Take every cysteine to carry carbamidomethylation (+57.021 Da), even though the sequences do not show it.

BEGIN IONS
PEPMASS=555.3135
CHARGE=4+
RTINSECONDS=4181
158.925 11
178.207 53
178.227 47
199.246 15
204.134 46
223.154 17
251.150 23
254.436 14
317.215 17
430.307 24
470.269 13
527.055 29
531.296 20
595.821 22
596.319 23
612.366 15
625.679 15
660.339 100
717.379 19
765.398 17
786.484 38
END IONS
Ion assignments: 204.134: y2+ | 317.215: y3+ | 430.307: y4+ | 786.484: y6+ | 251.150: b2+ | 531.296: b9++ | 595.821: b10++ | 660.339: b11++ | 765.398: b13-NH3++ | 223.154: a2+ | 470.269: internal LNK[GG] | 596.319: b10++ isotope
Top hit: HLQLAIRNDEELNK[GG]LLGK
Match confidence: probable, 90%
Modified residues: a diglycine remnant of ubiquitin on K14
Monoisotopic mass: 2217.2230 Da
Precursor mass error: +0.9 ppm
Matched intensity: 62%
Backbone bonds with an ion: 8 of 17
Neutral mass: 2217.225 Da

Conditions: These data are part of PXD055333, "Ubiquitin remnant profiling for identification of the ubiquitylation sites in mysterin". Sample from Homo sapiens. The digest was prepared with trypsin. Acquisition details: instrument Orbitrap Fusion Lumos, fragmentation HCD.